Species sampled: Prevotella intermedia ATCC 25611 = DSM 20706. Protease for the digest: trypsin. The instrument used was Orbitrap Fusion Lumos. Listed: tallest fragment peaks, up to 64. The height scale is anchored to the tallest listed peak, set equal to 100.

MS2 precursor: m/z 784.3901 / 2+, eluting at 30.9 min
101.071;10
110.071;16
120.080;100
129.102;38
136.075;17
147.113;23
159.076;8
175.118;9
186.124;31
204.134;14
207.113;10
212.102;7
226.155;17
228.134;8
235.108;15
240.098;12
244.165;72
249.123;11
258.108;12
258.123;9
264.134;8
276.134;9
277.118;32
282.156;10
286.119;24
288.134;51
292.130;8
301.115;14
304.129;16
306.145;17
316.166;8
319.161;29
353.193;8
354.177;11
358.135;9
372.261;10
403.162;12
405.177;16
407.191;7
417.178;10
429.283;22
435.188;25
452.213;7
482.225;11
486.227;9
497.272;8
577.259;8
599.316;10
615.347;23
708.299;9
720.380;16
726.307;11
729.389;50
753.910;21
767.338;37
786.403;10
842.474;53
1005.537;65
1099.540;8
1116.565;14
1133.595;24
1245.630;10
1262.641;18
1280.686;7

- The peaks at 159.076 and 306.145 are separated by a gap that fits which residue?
  The separation is 147.069, consistent with phenylalanine (F) at residue mass 147.068.

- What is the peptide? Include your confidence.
  ASFEQYLNGEGKPK (prob. 99%)

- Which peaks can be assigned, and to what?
  101.071 [immonium Q]; 120.080 [immonium F]; 129.102 [y1-18]; 136.075 [immonium Y]; 147.113 [y1]; 159.076 [b2]; 186.124 [int GK]; 207.113 [int SF-28]; 226.155 [y2-18]; 228.134 [int LN]; 235.108 [int SF]; 240.098 [int EQ-18]; 244.165 [y2]; 249.123 [int FE-28]; 258.108 [int EQ]; 264.134 [int QY-28]; 277.118 [int FE]; 288.134 [b3-18]; 292.130 [int QY]; 301.115 [int NGE]; 306.145 [b3]; 358.135 [int NGEG]; 372.261 [y3]; 405.177 [int FEQ]; 407.191 [a4]; 417.178 [b4-18]; 429.283 [y4]; 435.188 [b4]; 615.347 [y6]; 708.299 [b6-18]; 726.307 [b6]; 729.389 [y7]; 842.474 [y8]; 1005.537 [y9]; 1116.565 [y10-17]; 1133.595 [y10]; 1262.641 [y11]

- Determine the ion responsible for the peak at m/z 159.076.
  Assignment for m/z 159.076: b2, i.e. the first 2 residues (AS), charge 1+.

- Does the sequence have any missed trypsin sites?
  It has none.